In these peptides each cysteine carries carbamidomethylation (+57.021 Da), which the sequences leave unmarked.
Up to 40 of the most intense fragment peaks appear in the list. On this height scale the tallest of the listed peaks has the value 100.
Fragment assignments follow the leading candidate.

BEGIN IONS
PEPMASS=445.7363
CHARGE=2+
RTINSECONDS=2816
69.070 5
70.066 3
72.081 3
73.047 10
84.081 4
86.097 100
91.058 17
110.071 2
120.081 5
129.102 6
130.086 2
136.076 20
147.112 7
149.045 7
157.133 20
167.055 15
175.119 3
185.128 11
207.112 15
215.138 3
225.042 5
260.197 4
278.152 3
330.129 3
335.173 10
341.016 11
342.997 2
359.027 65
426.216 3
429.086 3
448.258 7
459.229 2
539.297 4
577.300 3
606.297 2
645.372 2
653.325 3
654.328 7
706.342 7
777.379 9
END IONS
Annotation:
147.112 y1 +K
278.152 y2 +M
335.173 y3 +G
448.258 y4 +I
577.300 y5 +E
706.342 y6 +E
777.379 y7 +A
185.128 b2 +IA
129.102 y1-18
130.086 y1-17
157.133 a2
330.129 internal AEE
84.081 Imm-K-17
86.097 Imm-L/I
Leading candidate: IAEEIGMK
Chance of being right: 0.99
Other contenders: none close
Modified residues: none; Chemical formula: C38H67N9O13S; Mass error: +0.2 ppm; Protein match: Ribonuclease J (rnj, A0ABN3ZBL5); Residues the ladder does not order: none

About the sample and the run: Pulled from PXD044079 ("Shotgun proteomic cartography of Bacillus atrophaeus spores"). Species sampled: Bacillus atrophaeus ATCC 9372. Experimental condition: strain: ATCC 9372; material: spores; extract: SDS-PAGE single band, trypsin digest. The protein sample was treated with trypsin for digestion. Mass spectrometer used: Q Exactive HF.